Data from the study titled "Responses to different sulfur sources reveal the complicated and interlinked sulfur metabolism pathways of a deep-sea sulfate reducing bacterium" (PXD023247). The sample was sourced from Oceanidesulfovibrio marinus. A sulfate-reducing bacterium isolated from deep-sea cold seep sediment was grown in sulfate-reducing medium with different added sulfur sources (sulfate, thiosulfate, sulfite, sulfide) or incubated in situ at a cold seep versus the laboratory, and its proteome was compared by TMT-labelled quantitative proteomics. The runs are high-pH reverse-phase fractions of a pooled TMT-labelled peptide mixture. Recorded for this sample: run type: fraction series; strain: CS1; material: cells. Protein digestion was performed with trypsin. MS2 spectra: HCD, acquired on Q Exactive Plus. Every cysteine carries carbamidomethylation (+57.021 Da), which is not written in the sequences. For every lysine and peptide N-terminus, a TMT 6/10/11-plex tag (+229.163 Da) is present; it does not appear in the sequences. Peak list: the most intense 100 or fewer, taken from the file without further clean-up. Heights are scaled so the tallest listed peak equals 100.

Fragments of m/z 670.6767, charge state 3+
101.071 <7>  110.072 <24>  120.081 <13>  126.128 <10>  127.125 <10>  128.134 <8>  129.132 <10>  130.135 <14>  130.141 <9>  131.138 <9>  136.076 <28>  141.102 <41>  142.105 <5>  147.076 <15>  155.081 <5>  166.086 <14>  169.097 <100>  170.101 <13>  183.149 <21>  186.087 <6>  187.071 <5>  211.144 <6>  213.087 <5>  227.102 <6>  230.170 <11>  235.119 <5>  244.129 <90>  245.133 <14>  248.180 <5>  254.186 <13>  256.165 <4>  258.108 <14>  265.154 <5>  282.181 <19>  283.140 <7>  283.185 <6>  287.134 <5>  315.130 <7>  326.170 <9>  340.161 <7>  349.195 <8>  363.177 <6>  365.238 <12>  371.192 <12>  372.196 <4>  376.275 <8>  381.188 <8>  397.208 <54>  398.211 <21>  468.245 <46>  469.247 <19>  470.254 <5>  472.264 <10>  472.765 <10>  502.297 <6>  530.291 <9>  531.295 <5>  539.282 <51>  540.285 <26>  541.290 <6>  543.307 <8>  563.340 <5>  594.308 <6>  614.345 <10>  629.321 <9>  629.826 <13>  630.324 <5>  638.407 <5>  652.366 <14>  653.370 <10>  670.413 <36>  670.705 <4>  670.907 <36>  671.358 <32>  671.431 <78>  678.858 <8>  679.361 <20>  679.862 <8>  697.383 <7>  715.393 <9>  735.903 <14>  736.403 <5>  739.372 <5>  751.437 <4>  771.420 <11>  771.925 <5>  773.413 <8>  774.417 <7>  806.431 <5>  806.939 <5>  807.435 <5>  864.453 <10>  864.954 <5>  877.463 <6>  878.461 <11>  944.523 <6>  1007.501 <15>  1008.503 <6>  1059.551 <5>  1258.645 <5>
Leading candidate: NAQATYEPGQGITGQVF
ID confidence: highly likely, 85%
Elemental formula: C86[13C]4H137N22[15N]O29; Calculated monoisotopic mass: 2009.0057 Da; Share of listed intensity explained: 15%; Bond coverage: 7 of 16; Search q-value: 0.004; Taxon: Oceanidesulfovibrio marinus; Termini: one end was not made by the enzyme; Residues the ladder does not order: N1-Q3, P8-Q15
Annotation:
166.086: y_1
265.154: y_2
543.307: b_3
614.345: b_4
715.393: b_5
878.461: b_6
1007.501: b_7
697.383: b_5-18
101.071: immonium Q
120.081: immonium F
136.076: immonium Y
230.170: intact tag
126.128: tag reporter
127.125: tag reporter
128.134: tag reporter
129.132: tag reporter
130.135: tag reporter
130.141: tag reporter
131.138: tag reporter
1008.503: b_7 isotope